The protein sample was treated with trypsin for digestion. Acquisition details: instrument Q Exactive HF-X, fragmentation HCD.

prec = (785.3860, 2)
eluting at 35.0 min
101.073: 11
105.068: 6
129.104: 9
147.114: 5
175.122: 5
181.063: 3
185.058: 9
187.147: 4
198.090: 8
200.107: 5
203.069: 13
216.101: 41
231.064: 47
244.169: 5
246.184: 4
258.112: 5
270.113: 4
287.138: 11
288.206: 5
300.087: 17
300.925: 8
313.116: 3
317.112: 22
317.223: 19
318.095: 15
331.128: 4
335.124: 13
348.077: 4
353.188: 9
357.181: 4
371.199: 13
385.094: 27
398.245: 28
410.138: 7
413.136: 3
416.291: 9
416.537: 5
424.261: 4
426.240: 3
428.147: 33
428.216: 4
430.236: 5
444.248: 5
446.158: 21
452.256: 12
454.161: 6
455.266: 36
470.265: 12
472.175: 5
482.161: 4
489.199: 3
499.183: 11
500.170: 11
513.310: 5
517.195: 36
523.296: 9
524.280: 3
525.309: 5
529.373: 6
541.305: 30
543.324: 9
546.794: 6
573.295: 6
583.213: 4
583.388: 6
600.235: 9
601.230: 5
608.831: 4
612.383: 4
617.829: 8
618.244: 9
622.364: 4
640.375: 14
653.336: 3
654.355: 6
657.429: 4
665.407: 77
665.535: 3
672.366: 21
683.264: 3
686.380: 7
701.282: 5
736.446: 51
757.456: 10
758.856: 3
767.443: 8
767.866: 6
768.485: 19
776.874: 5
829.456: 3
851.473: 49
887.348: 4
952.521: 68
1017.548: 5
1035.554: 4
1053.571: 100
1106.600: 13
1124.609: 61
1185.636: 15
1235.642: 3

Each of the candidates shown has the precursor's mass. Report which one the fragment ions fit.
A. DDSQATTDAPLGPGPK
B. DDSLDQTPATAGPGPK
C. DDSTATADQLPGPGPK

A. Looking at matched b and y ions, we get 16 for A, 6 for B and 7 for C.

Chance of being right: 0.99
Assignments: y1 (147.114) | y2 (244.169) | y4 (398.245) | y5 (455.266) | y7 (665.407) | y8 (736.446) | y9 (851.473) | y9++ (426.240) | y10 (952.521) | y11 (1053.571) | y12 (1124.609) | b2 (231.064) | b3 (318.095) | b4 (446.158) | b5 (517.195) | b6 (618.244) | y1-H2O (129.104) | y11-H2O (1035.554) | y12-H2O (1106.600) | y13-NH3 (1235.642) | y13-H2O++ (617.829) | b3-H2O (300.087) | b4-H2O (428.147) | b5-H2O (499.183) | b5-NH3 (500.170) | b6-H2O (600.235) | b7-H2O (701.282) | b9-H2O (887.348) | a2 (203.069) | a5 (489.199) | p-NH3++ (776.874) | internal-SQ-H2O (198.090) | internal-QA (200.107) | internal-SQ (216.101) | internal-SQA (287.138) | internal-DSQ-H2O (313.116) | internal-DSQ (331.128) | Imm-Q (101.073)